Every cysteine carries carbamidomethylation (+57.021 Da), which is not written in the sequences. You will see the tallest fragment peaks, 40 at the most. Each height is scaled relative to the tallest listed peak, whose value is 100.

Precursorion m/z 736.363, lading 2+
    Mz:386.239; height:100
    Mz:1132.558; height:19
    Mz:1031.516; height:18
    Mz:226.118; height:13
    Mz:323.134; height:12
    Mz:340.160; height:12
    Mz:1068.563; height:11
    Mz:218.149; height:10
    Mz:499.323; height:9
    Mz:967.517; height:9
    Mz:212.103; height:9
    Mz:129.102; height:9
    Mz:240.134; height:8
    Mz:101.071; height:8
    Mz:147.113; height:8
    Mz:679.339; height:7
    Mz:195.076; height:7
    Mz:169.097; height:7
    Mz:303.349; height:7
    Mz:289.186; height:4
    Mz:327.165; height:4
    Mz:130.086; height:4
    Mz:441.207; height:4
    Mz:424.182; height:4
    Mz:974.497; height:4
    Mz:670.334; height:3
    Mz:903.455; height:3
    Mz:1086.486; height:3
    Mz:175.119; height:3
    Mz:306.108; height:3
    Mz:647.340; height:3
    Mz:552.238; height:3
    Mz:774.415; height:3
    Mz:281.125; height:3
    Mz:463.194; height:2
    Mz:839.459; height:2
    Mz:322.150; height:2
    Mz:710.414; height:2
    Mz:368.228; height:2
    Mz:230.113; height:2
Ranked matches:
1) NPQTGAEM[Oxidation]QIPAAK (0.99)
Elemental formula: C61H102N18O22S
Calculated mass: 1470.7137 Da
Matched intensity: 95%
Backbone bonds with an ion: 12 of 13
Order taken from the database: M8-Q9
Fragment matches:
m/z 147.113: y1
m/z 218.149: y2
m/z 289.186: y3
m/z 386.239: y4
m/z 499.323: y5
m/z 774.415: y7
m/z 903.455: y8
m/z 974.497: y9
m/z 1031.516: y10
m/z 1132.558: y11
m/z 679.339: y13++
m/z 212.103: b2
m/z 340.160: b3
m/z 441.207: b4
m/z 1086.486: b10
m/z 129.102: y1-H2O
m/z 130.086: y1-NH3
m/z 368.228: y4-H2O
m/z 710.414: y7-CH4SO
m/z 839.459: y8-CH4SO
m/z 967.517: y10-CH4SO
m/z 1068.563: y11-CH4SO
m/z 647.340: y13-CH4SO++
m/z 670.334: y13-H2O++
m/z 195.076: b2-NH3
m/z 322.150: b3-H2O
m/z 323.134: b3-NH3
m/z 424.182: b4-NH3
m/z 552.238: b6-NH3
m/z 169.097: PA internal
m/z 226.118: PQ internal
m/z 230.113: QT internal
m/z 240.134: PAA internal
m/z 327.165: PQT internal
m/z 101.071: immonium Q

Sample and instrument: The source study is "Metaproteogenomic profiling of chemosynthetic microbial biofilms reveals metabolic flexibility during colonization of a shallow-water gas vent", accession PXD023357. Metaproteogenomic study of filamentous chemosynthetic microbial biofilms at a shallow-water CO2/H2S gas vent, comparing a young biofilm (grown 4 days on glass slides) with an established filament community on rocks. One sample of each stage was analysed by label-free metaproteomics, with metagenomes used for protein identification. Experimental condition: organism: microbial mat metagenome (Epsilon- and Gammaproteobacteria); material: filamentous microbial biofilm; setting: shallow-water marine gas vent, about 3 m depth; extract: total protein, Laemmli buffer and urea, in-gel trypsin digest; method: label-free nanoLC-MS/MS, C18, Q Exactive HF, data-dependent acquisition. The proteins were cleaved with trypsin.